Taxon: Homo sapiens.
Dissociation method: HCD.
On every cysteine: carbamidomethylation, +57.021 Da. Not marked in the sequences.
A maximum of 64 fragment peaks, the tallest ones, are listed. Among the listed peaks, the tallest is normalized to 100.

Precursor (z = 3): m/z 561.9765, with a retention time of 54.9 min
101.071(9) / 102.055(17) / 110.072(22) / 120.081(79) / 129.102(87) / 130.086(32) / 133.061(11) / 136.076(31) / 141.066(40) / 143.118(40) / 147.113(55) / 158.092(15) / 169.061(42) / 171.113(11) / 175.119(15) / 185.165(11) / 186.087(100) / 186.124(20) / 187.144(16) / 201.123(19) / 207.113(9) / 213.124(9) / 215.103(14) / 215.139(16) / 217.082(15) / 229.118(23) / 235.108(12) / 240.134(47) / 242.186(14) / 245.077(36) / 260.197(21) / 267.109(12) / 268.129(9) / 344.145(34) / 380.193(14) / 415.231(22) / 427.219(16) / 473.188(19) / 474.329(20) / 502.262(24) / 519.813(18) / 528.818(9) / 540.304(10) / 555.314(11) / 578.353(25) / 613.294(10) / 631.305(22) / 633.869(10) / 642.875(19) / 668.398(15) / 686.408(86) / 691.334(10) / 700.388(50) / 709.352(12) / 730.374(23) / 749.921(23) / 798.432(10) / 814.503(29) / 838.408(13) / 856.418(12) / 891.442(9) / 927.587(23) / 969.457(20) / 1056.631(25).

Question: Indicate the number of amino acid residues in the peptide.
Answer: Residues: 15.

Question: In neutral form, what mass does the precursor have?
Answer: Evaluating 3 × (m/z − 1.00728) gives 1682.908 Da.

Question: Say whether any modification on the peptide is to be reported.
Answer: The answer is no.

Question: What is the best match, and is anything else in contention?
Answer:
* ANVDEVELKPDTLIK, probability 99%

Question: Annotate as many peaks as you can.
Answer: 102.055 immonium E, 129.102 y1-H2O, 130.086 y1-NH3, 147.113 y1, 158.092 a2, 169.061 b2-NH3, 186.087 b2, 187.144 y3 2+, 201.123 internal EV-CO, 215.103 internal VD, 215.139 internal TL, 217.082 internal DT, 229.118 internal EV, 242.186 y2-H2O, 245.077 internal DE, 260.197 y2, 268.129 b3-NH3, 344.145 internal VDE, 427.219 internal PDTL, 473.188 internal DEVE, 474.329 y4, 519.813 y9-H2O 2+, 528.818 y9 2+, 540.304 internal PDTLI, 578.353 y10 2+, 633.869 y11-H2O 2+, 642.875 y11 2+, 668.398 y6-H2O, 686.408 y6, 700.388 y12 2+, 749.921 y13 2+, 798.432 y14-NH3 2+, 814.503 y7, 927.587 y8, 1056.631 y9

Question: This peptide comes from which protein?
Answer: Cullin-1 (CUL1, Q13616), residues 656 to 670.